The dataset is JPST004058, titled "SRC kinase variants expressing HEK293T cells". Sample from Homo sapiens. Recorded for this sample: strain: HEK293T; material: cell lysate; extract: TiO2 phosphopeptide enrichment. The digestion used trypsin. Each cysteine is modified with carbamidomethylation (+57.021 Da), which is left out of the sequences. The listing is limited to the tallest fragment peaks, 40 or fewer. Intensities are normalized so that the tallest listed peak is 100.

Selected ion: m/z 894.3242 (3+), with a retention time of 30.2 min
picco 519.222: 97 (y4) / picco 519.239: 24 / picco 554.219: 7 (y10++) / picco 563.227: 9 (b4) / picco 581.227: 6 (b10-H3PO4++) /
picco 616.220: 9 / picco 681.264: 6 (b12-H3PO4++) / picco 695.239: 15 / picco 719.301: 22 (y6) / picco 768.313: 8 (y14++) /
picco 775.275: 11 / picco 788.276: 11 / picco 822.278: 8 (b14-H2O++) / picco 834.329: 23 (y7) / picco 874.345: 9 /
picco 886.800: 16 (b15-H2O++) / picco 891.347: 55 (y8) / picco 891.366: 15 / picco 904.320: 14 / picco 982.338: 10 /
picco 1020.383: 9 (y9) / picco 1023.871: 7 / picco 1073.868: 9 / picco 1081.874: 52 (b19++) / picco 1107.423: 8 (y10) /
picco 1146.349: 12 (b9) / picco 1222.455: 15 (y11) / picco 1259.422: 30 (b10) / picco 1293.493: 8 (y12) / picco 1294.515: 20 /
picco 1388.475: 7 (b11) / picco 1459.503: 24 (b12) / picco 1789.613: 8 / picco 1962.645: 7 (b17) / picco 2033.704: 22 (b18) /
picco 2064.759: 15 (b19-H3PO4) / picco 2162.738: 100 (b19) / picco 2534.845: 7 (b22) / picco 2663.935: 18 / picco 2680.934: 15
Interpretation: DHFYS(+79.97)DDDAIEADSEGDAEPCDK (strong) / DHFY(+79.97)SDDDAIEADSEGDAEPCDK (very weak)
Localization is not certain.
Precursor mass error: +2.8 ppm
Intensity explained: 75%
Bonds covered: 13 of 22
Protein match: RRP15-like protein (RRP15, Q9Y3B9)
Location: 54-76
Protein's organism: Homo sapiens
Neutral mass: 2679.951 Da
Order not shown by the fragments: D1-Y4, S5-A9, P20-D22